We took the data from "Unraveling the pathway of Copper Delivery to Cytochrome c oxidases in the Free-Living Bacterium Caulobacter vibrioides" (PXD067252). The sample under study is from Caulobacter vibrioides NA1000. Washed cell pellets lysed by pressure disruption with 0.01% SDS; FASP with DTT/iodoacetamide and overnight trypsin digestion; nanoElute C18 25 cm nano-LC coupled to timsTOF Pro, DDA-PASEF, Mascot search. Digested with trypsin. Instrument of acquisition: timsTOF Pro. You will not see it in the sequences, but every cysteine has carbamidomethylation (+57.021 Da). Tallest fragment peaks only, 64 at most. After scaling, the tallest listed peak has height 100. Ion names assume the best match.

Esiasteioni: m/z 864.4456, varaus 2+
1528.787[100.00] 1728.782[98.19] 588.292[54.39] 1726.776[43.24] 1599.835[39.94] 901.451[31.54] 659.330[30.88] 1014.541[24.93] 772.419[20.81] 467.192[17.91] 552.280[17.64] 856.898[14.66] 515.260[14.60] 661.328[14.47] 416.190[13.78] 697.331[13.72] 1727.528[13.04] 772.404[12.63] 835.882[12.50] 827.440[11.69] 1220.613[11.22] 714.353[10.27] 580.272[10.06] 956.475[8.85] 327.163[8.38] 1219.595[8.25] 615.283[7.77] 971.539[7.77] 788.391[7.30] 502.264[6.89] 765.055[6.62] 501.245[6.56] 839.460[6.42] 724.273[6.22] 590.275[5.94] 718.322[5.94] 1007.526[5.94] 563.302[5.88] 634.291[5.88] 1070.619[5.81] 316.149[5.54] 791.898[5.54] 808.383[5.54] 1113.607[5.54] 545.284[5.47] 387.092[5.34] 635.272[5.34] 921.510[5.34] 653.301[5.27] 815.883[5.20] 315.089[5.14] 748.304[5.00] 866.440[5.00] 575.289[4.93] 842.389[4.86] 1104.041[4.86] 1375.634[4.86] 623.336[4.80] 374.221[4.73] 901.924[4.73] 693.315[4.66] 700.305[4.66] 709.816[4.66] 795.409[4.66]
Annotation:
y14 1528.79
y5 588.29
y15 1599.84
y8 901.45
y6 659.33
y9 1014.54
y7 772.42
int PGFNV 515.26
int PGFN 416.19
b8-NH3 697.33
b9 827.44
b13-NH3 1220.61
b8 714.35
b10 956.48
b7 615.28
b6 501.25
y15-NH3++ 791.90
y10 1113.61
Suggested sequence: GAAPGFNVIEIAPGCVR
Certainty: very strong, 99%
PTMs: only the fixed ones
Molecular formula: C76H122N22O22S
Explained intensity: 47%
Cleavages seen: 9 of 16
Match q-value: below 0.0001
Protein's organism: Caulobacter vibrioides
Measured neutral mass: 1726.877 Da
Order not shown by the fragments: G1-A2, P4-F6, P13-R17